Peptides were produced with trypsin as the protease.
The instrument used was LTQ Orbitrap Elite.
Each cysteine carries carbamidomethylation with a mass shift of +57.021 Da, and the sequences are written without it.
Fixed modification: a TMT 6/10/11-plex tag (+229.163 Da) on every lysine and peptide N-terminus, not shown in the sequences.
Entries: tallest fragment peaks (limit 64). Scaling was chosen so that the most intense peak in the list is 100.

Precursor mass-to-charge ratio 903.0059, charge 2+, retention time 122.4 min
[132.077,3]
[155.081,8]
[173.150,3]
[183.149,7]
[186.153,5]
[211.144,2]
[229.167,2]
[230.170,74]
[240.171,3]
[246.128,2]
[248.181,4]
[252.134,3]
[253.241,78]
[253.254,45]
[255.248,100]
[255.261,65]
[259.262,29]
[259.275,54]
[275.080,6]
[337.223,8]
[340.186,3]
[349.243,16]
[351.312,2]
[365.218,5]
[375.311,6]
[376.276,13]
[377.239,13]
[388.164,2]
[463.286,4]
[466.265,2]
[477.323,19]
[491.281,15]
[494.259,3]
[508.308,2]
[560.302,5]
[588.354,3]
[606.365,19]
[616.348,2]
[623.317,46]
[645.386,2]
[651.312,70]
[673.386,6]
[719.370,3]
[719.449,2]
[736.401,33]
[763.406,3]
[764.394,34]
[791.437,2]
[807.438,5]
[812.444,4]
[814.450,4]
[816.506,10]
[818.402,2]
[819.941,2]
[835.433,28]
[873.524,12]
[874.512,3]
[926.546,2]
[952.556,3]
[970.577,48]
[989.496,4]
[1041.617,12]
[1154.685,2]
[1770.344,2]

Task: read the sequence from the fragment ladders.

The neutral mass calculated from the precursor m/z 903.0059 and charge 2+ is 1803.997 Da.

Stepping through the y ions from the C-terminus, beginning from water plus a proton (19.018):
y1 376.276: +357.258 = K(+229.16)
y2 477.323: +101.047 = T
y3 606.365: +129.042 = E
y4 719.449: +113.084 = L/I
y5 816.506: +97.057 = P
y6 873.524: +57.018 = G
y7 970.577: +97.053 = P
y8 1041.617: +71.040 = A
Whole peptide (MH+) minus the last y ion: 763.39 = a gap that this step does not resolve

b ladder, read from the N-terminal end, beginning with a proton (1.007):
b1 377.239: +376.232 = F with the terminal +229.16
b2 491.281: +114.042 = N
b3 651.312: +160.031 = C(+57.02)
b4 764.394: +113.082 = L/I
b5 835.433: +71.039 = A

The peptide FNCIAPGPIETK is the match, with a theoretical mass of 1803.996 Da. The masses do not tell L from I, so that choice is not read from the ladders.

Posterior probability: 99%
Marked peaks:
tag ion	230.170
b3+	651.312
y7+	970.577
a3+	623.317
b4+	764.394
a4+	736.401
b5+	835.433
y2+	477.323
y3+	606.365
a1+	349.243
b2+	491.281
b1+	377.239
y1+	376.276
y8+	1041.617
y6+	873.524
y5+	816.506
internal-PGPI	365.218
a5+	807.438
a2+	463.286
internal-PIE	340.186
y3-H2O+	588.354
internal-PGP	252.134
internal-PGPIE	494.259
internal-NCI	388.164
b5-NH3+	818.402
y4+	719.449